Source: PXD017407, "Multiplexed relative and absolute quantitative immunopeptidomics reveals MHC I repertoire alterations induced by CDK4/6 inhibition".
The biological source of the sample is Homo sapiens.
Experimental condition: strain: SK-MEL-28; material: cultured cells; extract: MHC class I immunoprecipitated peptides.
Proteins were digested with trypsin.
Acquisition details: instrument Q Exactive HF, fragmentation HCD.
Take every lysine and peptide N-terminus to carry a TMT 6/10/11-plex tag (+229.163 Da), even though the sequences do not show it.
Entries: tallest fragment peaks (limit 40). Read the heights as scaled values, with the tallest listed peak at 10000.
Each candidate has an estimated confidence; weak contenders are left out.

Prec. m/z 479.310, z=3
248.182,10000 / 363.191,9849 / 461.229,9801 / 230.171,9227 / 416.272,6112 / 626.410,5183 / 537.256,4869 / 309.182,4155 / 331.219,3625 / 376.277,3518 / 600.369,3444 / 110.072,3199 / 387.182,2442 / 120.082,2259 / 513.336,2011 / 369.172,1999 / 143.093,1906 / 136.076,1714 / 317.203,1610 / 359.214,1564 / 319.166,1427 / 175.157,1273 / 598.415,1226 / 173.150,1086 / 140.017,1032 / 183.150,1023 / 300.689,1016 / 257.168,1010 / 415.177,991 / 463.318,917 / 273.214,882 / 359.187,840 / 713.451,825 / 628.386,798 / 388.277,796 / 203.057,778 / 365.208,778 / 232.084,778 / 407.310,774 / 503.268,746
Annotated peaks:
m/z 376.277: y1 +K
m/z 513.336: y2 +H
m/z 600.369: y3 +S
m/z 300.689: y3²⁺
m/z 713.451: y4 +I
m/z 317.203: b1 +S
m/z 416.272: b2 +V
m/z 626.410: b4 +PL
m/z 388.277: a2
m/z 598.415: a4
m/z 110.072: imm. H
m/z 230.171: whole tag
Peptide call: SVPLPISHK [very strong]
Bond coverage: 7 of 8 | From protein: Ubiquitin carboxyl-terminal hydrolase 11 (USP11, P51784) | Residues: 485-493 | Cleavage: one end was not made by the enzyme